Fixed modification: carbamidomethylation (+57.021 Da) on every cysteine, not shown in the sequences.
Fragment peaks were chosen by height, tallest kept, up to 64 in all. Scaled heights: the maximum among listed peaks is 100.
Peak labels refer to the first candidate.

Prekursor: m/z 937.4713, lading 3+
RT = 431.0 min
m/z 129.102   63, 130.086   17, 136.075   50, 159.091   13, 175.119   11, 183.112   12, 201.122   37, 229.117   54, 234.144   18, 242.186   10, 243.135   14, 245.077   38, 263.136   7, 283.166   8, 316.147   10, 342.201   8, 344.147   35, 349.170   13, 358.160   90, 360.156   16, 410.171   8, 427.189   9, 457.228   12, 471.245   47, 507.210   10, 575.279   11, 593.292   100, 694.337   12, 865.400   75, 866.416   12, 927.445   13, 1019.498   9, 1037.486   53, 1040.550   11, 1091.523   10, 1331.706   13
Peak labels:
234.144 → y2 +SK
349.170 → y3 +D
593.292 → y5 +PF
694.337 → y6 +T
865.400 → y8 +GN
1037.486 → y10 +TA
229.117 → b2 +ID
358.160 → b3 +E
471.245 → b4 +L
1040.550 → b9
1331.706 → b11 +KY
129.102 → y1-H2O
130.086 → y1-NH3
575.279 → y5-H2O
201.122 → a2
242.186 → int LK
243.135 → int EL
245.077 → int DE
263.136 → int YV
316.147 → int DVT
342.201 → int LLD
344.147 → int DEV
360.156 → int PFD
457.228 → int LDEV
507.210 → int YVED
136.075 → imm(Y)
Likeliest peptide: IDELLDEVLKYVEDVTAGNTPFDSK (confidence 90%)
Modified residues: none; Elemental formula: C125H196N28O45; Calculated monoisotopic mass: 2809.3909 Da; Explained intensity: 89%; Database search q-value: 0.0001; Protein match: Eukaryotic translation initiation factor 3 subunit F (TRIADDRAFT_51319, B3RIH4); Residues: 202-226; Measured neutral mass: 2809.392 Da

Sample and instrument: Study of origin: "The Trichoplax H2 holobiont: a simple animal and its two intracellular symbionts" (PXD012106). The sample was prepared from Trichoplax sp. H2. Recorded for this sample: material: whole animals. Digestion enzyme: trypsin. Instrument: Q Exactive, HCD.